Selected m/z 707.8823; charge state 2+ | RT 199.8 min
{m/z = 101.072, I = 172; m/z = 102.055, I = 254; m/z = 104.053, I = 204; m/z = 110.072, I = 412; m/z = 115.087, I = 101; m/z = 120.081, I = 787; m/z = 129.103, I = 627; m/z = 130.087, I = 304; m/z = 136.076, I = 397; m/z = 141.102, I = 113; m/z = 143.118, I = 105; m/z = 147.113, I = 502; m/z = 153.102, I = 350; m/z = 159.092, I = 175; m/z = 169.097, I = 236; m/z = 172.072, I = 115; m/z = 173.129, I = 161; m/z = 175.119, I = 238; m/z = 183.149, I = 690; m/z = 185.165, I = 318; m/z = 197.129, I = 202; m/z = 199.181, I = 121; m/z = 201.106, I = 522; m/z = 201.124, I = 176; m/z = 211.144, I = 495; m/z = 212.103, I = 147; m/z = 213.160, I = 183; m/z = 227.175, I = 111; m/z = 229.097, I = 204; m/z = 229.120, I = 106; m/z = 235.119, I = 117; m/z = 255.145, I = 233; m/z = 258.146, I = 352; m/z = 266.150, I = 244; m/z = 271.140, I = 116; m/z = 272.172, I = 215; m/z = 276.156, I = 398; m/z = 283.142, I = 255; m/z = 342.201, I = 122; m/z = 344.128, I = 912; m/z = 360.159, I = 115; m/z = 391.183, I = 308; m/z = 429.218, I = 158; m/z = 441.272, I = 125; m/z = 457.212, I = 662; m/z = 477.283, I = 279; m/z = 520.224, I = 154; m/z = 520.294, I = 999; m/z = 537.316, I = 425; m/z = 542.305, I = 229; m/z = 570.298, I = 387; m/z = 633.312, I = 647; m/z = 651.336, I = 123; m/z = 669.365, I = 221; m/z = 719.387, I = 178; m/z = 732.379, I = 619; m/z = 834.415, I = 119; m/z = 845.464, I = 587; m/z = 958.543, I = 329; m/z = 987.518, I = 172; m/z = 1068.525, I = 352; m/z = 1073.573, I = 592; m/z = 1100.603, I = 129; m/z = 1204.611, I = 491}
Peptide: LPMDLLVLEDEK [0.99]
Chemical formula: C63H107N13O21S; Calculated monoisotopic mass: 1413.7425 Da; Matched intensity: 53%; Protein's organism: Homo sapiens; Precursor neutral mass: 1413.750 Da
Labelled peaks: y1 147.113, y2 276.156, y3 391.183, y4 520.224, y5 633.312, y6 732.379, y7 845.464, y8 958.543, y9 1073.573, y10 1204.611, y11++ 651.336, b2 211.144, b4 457.212, b5 570.298, y1-H2O 129.103, y1-NH3 130.087, y2-H2O 258.146, a2 183.149, a4 429.218, a5 542.305, DLL internal 342.201, PMD internal 344.128, MDL internal 360.159, DLLV internal 441.272, PMDLLV internal 669.365, immonium E 102.055, immonium M 104.053

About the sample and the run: Sample species: Homo sapiens. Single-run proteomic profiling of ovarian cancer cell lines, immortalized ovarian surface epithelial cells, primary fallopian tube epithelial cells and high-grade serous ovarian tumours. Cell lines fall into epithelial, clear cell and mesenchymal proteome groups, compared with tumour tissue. Sample details: material: cell line; strain: OVCAR3. Digestion protease: trypsin. Method used for fragmentation: HCD.